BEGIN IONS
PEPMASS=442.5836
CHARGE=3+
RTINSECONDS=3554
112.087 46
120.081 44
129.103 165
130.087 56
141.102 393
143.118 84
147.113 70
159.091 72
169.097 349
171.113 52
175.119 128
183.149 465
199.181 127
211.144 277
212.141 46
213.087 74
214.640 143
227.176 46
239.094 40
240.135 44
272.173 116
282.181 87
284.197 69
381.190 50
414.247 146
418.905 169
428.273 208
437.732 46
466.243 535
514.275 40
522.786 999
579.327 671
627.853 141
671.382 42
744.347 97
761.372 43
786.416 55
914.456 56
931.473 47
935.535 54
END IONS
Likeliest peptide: APLLGLSMDRPR
Chance of being right: 0.99
Other candidates: none found
Source protein: Dihydropteroate synthase (Pden_0544, A1AZG2)
Position in protein: 55-66
Order not fixed by the main ion series: S7-D9
Labelled peaks: 112.087: immonium R-NH3, 141.102: a2, 143.118: LG-CO internal, 169.097: b2, 171.113: LG internal, 175.119: y1, 183.149: PL-CO internal, 199.181: LL-CO internal, 211.144: PL internal, 214.640: y3++, 227.176: LL internal, 272.173: y2, 282.181: b3, 284.197: LLG internal, 381.190: y6++, 418.905: y11+++, 428.273: y3, 437.732: y7++, 466.243: y8++, 514.275: y9-NH3++, 522.786: y9++, 579.327: y10++, 627.853: y11++, 744.347: y6-NH3, 761.372: y6, 914.456: y8-NH3, 931.473: y8

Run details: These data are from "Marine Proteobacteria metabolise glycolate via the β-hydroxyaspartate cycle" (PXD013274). The sample was sourced from Paracoccus denitrificans PD1222. The protease here was trypsin. Instrument = Q Exactive.